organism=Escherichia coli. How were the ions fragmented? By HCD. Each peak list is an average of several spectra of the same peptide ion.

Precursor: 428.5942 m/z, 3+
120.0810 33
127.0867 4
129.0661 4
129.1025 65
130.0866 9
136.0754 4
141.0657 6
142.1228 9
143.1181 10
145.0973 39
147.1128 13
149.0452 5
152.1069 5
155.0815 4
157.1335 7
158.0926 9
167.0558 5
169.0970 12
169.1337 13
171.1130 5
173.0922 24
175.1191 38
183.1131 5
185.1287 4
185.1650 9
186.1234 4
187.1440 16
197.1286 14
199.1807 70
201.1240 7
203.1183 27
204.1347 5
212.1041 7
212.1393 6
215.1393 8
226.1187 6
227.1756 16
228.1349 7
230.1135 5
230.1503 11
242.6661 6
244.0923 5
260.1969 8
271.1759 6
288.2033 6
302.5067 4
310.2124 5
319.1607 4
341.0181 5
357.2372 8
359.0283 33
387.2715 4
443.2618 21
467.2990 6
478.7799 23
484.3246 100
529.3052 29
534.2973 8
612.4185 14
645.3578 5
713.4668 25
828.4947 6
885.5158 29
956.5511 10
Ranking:
1. LLTAGDTKPVLR - 0.99
Modifications: none | Chemical formula: C57H102N16O17 | From protein: Respiratory nitrate reductase 1 beta chain (narH, P11349) | Species: Escherichia coli
Ion assignments: 129.07 = int(AG), 145.10 = int(TA-CO), 155.08 = int(TA-H2O), 158.09 = y_1-NH3, 169.13 = int(PV-CO), 173.09 = int(TA), 175.12 = y_1, 187.14 = int(LT-CO), 197.13 = int(PV), 199.18 = a_2, 212.10 = int(TAG-H2O), 212.14 = int(TK-H2O), 215.14 = int(LT), 227.18 = b_2, 230.11 = int(TAG), 230.15 = int(TK), 242.67 = y_4²⁺, 244.09 = int(AGD), 271.18 = y_2-NH3, 288.20 = y_2, 310.21 = b_3-H2O, 357.24 = y_6²⁺, 387.27 = y_3, 443.26 = y_8²⁺, 467.30 = y_4-NH3, 478.78 = y_9²⁺, 484.32 = y_4, 529.31 = y_10²⁺, 612.42 = y_5, 713.47 = y_6, 828.49 = y_7, 885.52 = y_8, 956.55 = y_9